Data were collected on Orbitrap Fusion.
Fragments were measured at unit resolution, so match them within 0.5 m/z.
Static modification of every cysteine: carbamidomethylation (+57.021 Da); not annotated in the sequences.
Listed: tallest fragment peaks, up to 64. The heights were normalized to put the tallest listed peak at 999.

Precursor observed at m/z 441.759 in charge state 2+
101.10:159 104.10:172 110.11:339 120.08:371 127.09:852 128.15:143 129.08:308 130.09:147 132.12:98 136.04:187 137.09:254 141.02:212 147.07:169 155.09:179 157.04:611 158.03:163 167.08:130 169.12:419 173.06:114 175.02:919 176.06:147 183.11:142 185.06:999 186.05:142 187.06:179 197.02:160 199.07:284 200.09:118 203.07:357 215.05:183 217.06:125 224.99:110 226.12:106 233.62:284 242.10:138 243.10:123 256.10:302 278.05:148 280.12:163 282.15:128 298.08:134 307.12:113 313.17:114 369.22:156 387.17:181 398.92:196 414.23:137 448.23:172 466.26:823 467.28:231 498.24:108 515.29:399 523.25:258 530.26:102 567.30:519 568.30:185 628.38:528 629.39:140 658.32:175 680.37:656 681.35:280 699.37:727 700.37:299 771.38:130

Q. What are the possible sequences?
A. AMITPALR(+10) (99%)

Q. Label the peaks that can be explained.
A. {"185.06": "y1", "369.22": "y3", "466.26": "y4", "233.62": "y4++", "567.30": "y5", "680.37": "y6", "203.07": "b2", "167.08": "y1-H2O", "280.12": "y2-H2O", "175.02": "a2", "298.08": "b3-H2O or y2", "104.10": "imm(M)", "467.28": "y4 isotope", "568.30": "y5 isotope", "681.35": "y6 isotope"}

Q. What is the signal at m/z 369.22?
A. The peak at m/z 369.22 comes from y3, that is, the last 3 residues (ALR), charge 1+.